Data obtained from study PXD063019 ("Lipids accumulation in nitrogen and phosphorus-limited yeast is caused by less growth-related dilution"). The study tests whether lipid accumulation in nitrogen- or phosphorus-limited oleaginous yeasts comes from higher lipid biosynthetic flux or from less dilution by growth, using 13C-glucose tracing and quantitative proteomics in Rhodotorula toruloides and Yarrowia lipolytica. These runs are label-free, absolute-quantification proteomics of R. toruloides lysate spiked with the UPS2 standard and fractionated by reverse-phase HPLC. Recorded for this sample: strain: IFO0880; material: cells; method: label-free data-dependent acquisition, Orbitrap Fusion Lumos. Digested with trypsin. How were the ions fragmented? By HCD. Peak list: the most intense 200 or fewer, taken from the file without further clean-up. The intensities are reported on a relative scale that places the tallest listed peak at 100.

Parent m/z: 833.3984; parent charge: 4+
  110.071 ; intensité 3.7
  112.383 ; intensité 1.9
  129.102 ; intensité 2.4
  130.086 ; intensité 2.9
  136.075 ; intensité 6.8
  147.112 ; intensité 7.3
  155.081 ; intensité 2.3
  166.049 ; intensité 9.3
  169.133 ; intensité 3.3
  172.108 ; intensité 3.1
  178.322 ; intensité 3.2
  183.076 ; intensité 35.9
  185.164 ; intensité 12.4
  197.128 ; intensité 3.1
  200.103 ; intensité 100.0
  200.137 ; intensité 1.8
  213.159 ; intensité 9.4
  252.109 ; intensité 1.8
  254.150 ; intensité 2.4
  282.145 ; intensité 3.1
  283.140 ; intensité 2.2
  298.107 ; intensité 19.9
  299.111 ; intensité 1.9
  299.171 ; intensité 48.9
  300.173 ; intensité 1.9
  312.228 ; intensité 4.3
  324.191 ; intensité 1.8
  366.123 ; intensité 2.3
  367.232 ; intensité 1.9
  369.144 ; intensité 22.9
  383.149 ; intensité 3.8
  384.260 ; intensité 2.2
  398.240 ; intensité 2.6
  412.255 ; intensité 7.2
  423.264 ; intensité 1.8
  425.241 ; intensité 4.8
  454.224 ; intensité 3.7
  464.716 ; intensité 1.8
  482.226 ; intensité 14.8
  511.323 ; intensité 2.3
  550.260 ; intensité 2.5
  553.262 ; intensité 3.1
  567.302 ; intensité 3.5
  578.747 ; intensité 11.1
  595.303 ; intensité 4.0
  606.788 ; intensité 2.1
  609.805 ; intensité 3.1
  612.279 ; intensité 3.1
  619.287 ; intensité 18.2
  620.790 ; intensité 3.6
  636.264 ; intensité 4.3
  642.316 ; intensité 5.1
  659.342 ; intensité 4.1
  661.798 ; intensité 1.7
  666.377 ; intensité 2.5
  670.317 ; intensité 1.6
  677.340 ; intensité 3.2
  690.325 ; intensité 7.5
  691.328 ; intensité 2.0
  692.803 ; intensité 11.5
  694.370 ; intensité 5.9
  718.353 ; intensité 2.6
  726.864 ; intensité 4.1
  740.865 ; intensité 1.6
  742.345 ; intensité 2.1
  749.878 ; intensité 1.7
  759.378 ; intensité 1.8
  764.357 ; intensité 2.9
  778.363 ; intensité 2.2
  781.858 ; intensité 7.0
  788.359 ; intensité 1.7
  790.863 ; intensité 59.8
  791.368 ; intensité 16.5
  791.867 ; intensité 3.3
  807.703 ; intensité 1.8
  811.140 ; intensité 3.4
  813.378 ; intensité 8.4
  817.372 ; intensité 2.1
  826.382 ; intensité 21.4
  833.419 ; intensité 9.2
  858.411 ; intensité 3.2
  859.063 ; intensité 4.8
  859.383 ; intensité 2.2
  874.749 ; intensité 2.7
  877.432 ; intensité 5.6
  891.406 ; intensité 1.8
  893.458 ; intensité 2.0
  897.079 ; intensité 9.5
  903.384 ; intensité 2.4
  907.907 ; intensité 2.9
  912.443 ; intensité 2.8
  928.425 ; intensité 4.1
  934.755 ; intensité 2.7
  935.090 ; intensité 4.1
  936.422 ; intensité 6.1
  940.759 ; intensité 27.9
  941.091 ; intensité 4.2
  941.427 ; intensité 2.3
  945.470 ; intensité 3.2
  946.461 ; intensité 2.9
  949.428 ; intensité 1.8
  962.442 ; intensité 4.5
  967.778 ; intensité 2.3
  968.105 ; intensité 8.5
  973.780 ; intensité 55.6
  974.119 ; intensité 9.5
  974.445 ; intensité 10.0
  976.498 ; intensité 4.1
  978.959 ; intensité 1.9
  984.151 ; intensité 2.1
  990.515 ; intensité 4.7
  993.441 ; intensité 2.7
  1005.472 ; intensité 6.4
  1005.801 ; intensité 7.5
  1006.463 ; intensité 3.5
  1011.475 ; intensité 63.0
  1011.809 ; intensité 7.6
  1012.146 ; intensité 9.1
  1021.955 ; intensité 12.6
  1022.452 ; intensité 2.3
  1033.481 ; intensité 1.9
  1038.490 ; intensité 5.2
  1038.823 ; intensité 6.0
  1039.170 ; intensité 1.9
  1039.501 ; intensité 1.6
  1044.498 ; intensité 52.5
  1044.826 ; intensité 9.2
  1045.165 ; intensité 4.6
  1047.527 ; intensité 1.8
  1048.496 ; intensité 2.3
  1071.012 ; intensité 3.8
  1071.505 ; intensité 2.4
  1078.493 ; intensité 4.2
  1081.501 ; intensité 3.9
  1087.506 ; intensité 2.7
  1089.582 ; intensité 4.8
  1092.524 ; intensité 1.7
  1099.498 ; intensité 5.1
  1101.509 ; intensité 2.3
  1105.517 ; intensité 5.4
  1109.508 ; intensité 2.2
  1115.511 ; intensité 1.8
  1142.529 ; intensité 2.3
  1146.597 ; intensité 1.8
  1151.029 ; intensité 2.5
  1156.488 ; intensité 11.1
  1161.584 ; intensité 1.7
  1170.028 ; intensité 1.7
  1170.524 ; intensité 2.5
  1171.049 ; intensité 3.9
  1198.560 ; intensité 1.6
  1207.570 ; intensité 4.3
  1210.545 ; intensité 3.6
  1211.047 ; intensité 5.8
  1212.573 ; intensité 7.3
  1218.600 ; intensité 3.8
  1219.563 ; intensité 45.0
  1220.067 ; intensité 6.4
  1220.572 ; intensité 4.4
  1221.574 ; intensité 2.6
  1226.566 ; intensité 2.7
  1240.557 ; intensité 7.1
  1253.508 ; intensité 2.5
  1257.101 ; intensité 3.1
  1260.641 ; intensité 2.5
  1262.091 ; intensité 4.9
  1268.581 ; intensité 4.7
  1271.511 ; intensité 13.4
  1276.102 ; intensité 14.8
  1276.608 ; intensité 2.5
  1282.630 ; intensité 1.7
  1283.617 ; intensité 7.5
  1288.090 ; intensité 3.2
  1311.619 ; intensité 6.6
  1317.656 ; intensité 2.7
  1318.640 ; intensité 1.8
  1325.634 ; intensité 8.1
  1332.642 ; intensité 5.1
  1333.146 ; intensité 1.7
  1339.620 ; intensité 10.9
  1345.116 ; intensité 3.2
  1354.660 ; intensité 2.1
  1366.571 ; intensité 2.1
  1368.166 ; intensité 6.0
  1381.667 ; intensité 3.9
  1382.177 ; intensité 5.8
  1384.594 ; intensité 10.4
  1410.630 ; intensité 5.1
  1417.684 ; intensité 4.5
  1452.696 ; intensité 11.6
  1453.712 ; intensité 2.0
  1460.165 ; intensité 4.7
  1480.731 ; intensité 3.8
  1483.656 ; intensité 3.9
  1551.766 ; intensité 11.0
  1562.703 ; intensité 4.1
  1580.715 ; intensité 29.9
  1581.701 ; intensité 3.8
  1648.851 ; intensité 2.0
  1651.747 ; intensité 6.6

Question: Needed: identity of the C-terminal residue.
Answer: Lysine (K).

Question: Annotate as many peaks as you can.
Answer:
147.112 → y1
298.107 → y2
369.144 → y3
482.226 → y4
619.287 → y5
690.325 → y6
928.425 → y8
464.716 → y8++
1156.488 → y9
578.747 → y9++
1271.511 → y10
636.264 → y10++
1384.594 → y11
692.803 → y11++
1483.656 → y12
1580.715 → y13
790.863 → y13++
1651.747 → y14
826.382 → y14++
907.907 → y15++
936.422 → y16++
993.441 → y17++
1021.955 → y18++
1078.493 → y19++
1142.529 → y20++
1219.563 → y22++
813.378 → y22+++
1288.090 → y23++
859.063 → y23+++
1345.116 → y24++
897.079 → y24+++
1410.630 → y25++
940.759 → y25+++
1460.165 → y26++
973.780 → y26+++
1011.475 → y27+++
1044.498 → y28+++
200.103 → b2
299.171 → b3
412.255 → b4
511.323 → b5
893.458 → b8
990.515 → b9
129.102 → y1-H2O
130.086 → y1-NH3
1253.508 → y10-H2O
1562.703 → y13-H2O
781.858 → y13-H2O++
817.372 → y14-H2O++
1211.047 → y22-NH3++
183.076 → b2-NH3
282.145 → b3-NH3
749.878 → b15-H2O++
1262.091 → b23-NH3++
172.108 → a2
384.260 → a4
155.081 → internal PG
169.133 → internal PV-CO
185.164 → internal VI-CO
197.128 → internal PV
213.159 → internal VI
252.109 → internal NH
283.140 → internal PGQ
312.228 → internal VIV
366.123 → internal C[Nethylmaleimide]H
383.149 → internal MNH
425.241 → internal PVLD
110.071 → imm H
136.075 → imm Y
299.111 → y2 M+1
300.173 → b3 M+1
691.328 → y6 M+1
791.368 → y13++ M+1
791.867 → y13++ M+2
941.091 → y25+++ M+1
941.427 → y25+++ M+2
974.119 → y26+++ M+1
974.445 → y26+++ M+2
1011.809 → y27+++ M+1
1012.146 → y27+++ M+2
1022.452 → y18++ M+1
1044.826 → y28+++ M+1
1045.165 → y28+++ M+2
1220.067 → y22++ M+1
1220.572 → y22++ M+2

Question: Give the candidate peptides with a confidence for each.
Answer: {"AQVIVMNHPGQIGNGYAPVLDC[Nethylmaleimide]HTAHIAC[Trioxidation]K": 0.90}

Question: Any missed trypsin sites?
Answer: No, none.

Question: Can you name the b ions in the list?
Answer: b2, b3, b4, b5, b8 and b9.

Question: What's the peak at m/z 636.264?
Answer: Identity of m/z 636.264: y10++ - the last 10 residues (DCHTAHIACK), charge 2+.

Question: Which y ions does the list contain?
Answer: y1, y2, y3, y4, y5, y6, y8, y9, y10, y11, y12, y13, y14, y15, y16, y17, y18, y19, y20, y22, y23, y24, y25, y26, y27 and y28.